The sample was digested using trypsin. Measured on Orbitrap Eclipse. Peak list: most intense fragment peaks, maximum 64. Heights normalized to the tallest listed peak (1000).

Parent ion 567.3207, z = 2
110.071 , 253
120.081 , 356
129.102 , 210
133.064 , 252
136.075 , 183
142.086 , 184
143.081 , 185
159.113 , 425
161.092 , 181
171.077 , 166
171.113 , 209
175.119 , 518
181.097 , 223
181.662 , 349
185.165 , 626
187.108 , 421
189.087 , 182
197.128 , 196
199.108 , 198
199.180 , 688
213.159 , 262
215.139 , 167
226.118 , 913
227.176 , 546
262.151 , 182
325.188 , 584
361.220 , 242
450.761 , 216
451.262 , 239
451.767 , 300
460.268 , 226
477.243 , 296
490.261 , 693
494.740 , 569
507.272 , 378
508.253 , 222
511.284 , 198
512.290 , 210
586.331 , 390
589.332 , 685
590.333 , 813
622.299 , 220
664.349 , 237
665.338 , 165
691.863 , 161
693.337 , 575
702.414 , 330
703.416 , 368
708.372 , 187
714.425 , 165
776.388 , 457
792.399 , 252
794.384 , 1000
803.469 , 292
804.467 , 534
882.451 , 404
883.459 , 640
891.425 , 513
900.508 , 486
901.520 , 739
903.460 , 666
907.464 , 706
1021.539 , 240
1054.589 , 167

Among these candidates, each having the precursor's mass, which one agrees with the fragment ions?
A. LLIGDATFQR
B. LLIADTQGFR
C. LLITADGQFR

C
Matched b and y ions stand at 4 for A, 5 for B and 7 for C.

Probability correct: 99%
Annotated peaks: 175.119 y1, 507.272 y4, 622.299 y5, 693.337 y6, 794.384 y7, 907.464 y8, 227.176 b2, 199.180 a2, 120.081 Imm-F